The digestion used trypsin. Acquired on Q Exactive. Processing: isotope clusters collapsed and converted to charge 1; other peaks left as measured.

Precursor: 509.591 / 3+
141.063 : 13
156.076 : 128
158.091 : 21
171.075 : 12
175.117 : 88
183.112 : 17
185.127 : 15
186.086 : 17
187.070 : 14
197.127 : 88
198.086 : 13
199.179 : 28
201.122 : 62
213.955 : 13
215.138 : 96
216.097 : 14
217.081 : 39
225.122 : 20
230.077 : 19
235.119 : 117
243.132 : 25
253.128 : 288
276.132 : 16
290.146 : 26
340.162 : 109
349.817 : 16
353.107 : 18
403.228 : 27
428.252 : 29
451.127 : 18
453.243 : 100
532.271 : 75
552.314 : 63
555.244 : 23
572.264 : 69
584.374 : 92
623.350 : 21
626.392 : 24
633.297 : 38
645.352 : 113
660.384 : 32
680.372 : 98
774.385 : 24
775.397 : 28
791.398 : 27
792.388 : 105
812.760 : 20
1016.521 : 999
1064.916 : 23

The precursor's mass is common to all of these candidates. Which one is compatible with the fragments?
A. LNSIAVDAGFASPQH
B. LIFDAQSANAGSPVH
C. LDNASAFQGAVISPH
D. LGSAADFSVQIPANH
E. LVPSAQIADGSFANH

Option: C; peptide: LDNASAFQGAVISPH. Tally of matched b and y ions: 2 for A, 2 for B, 8 for C, 1 for D and 1 for E.

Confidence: 99%
What each peak is: 156.08 (y1) | 201.12 (a2) | 235.12 (y2-H2O) | 253.13 (y2) | 340.16 (y3) | 453.24 (y4) | 552.31 (y5) | 555.24 (b6-NH3) | 572.26 (b6) | 623.35 (y6) | 680.37 (y7) | 791.40 (y8-NH3)